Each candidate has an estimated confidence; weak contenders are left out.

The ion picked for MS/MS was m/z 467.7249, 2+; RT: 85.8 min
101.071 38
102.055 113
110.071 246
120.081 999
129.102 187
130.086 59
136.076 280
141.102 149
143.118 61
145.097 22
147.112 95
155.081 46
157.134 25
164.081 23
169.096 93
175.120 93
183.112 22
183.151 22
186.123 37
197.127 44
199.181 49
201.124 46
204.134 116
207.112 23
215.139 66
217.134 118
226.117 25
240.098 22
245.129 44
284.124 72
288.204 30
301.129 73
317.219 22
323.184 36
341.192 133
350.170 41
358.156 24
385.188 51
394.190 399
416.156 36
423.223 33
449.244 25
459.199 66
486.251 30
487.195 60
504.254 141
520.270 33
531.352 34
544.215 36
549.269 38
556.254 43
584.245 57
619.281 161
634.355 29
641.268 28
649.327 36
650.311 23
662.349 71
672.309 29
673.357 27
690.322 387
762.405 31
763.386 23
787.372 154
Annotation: y1 (147.11); y2 (204.13); y3 (341.19); y4 (504.25); y5 (619.28); y6 (690.32); y7 (787.37); y7++ (394.19); b2 (245.13); y1-H2O (129.10); y1-NH3 (130.09); y2-H2O (186.12); y3-H2O (323.18); y6-H2O (672.31); y7-H2O++ (385.19); a2 (217.13); int PA-CO (141.10); int PA (169.10); int PAD (284.12); int YH (301.13); int DYH (416.16); int ADYH (487.20); int PADYH (584.25); int PADYHG (641.27); imm. H (110.07); imm. F (120.08); imm. Y (136.08)
Candidates, best first:
  FPADYHGK 0.99
Formula: C44H59N11O12
Intensity explained: 75%
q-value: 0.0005
Protein's organism: Cupriavidus metallidurans
Observed mass: 933.435 Da

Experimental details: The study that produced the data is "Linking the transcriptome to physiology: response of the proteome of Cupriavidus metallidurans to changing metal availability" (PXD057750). The sample analysed here came from Cupriavidus metallidurans CH34. Recorded for this sample: medium: Tris-buffered mineral salt medium with sodium gluconate. The protein sample was treated with trypsin for digestion. Spectra were recorded on Orbitrap Exploris 480 using HCD fragmentation.